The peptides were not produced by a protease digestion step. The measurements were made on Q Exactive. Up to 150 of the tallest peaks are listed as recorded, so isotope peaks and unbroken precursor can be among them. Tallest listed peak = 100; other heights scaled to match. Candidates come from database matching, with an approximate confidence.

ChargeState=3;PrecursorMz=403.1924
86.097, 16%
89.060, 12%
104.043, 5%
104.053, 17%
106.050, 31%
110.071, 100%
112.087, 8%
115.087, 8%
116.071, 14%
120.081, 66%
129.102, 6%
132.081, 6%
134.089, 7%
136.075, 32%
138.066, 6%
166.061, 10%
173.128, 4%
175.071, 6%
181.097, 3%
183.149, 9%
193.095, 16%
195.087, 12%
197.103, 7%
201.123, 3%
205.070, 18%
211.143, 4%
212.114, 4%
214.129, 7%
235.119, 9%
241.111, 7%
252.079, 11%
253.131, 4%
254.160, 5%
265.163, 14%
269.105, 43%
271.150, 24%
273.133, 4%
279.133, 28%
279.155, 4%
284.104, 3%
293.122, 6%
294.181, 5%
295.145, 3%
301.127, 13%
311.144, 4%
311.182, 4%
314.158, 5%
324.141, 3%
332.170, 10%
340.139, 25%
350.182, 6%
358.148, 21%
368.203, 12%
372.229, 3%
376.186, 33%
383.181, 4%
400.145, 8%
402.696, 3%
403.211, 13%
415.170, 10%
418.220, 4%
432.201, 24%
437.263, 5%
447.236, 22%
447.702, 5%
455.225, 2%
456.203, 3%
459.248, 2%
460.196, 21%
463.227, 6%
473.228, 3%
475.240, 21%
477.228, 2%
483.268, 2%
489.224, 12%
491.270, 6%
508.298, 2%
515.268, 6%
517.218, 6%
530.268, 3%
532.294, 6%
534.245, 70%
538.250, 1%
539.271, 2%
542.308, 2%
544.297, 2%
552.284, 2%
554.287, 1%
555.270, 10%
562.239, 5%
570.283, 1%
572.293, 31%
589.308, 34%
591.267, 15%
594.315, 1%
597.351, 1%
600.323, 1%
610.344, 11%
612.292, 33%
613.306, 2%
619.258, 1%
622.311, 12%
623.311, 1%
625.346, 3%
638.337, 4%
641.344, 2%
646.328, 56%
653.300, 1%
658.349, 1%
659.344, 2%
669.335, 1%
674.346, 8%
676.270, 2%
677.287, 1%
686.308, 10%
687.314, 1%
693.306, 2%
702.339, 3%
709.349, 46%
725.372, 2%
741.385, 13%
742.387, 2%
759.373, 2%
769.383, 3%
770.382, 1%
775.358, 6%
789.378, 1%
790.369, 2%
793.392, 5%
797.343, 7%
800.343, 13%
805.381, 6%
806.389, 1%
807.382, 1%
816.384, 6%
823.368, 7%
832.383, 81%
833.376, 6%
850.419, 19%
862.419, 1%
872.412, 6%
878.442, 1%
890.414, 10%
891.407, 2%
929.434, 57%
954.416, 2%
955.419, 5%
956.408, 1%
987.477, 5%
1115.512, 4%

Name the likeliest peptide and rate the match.
GYHGFGGRPPY (secure, 99%)

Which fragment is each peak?
279.133 → y2
376.186 → y3
589.308 → y5
646.328 → y6
793.392 → y7
850.419 → y8
987.477 → y9
358.148 → b3
415.170 → b4
562.239 → b5
619.258 → b6
832.383 → b8
929.434 → b9
340.139 → b3-H2O
301.127 → b6-H2O++
193.095 → a2
534.245 → a5
591.267 → a6
195.087 → int. HG
214.129 → int. GR
254.160 → int. RP
271.150 → int. GGR
311.182 → int. GRP
368.203 → int. GGRP
418.220 → int. FGGR
110.071 → imm H
112.087 → imm R-NH3
120.081 → imm F
136.075 → imm Y

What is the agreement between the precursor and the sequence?
That is an error of -1.4 ppm, since the calculated m/z is 403.1930.

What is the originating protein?
Enamelin (ENAM, Q9NRM1), residues 204 to 214.

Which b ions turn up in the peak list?
b3, b4, b5, b6, b8 and b9.

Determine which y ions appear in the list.
y2, y3, y5, y6, y7, y8 and y9.